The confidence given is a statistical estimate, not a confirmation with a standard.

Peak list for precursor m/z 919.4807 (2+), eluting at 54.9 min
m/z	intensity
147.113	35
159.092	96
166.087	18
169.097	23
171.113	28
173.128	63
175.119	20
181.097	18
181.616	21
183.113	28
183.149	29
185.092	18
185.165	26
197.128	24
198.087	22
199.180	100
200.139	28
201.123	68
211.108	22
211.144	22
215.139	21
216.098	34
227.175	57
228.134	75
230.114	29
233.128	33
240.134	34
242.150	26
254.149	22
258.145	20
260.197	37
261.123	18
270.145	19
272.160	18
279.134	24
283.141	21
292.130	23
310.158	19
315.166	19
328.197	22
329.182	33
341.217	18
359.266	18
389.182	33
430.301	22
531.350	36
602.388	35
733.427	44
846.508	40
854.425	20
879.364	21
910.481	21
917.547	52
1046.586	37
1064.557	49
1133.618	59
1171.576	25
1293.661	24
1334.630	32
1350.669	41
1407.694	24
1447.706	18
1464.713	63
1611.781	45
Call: IIFGGGC[+57.0215]SEALMATAVLK, secure, 99%
Precursor mass error: -0.5 ppm; Matched intensity: 42%; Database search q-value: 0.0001; Species: Drosophila melanogaster; Measured neutral mass: 1836.947 Da; Order taken from the database: none
Peak identities:
y(1)+	147.113
y(2)+	260.197
y(3)+	359.266
y(4)+	430.301
y(5)+	531.350
y(6)+	602.388
y(7)+	733.427
y(8)+	846.508
y(9)+	917.547
y(10)+	1046.586
y(11)+	1133.618
y(12)+	1293.661
y(13)+	1350.669
y(14)+	1407.694
y(15)+	1464.713
y(16)+	1611.781
b(2)+	227.175
y(15)-NH3+	1447.706
y(17)-NH3++	854.425
a(2)+	199.180
prec-H2O++	910.481
int. TAV-H2O	254.149
int. TAV	272.160

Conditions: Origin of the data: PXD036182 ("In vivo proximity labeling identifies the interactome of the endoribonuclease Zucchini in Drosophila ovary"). Sample: Drosophila melanogaster. Sample details: material: ovary; genotype: transgenic Zucchini-TurboID; treatment: bait: Zucchini-TurboID; extract: streptavidin-enriched biotinylated peptides. The digest was prepared with trypsin. Fragment spectra were generated by HCD and measured on Orbitrap Eclipse.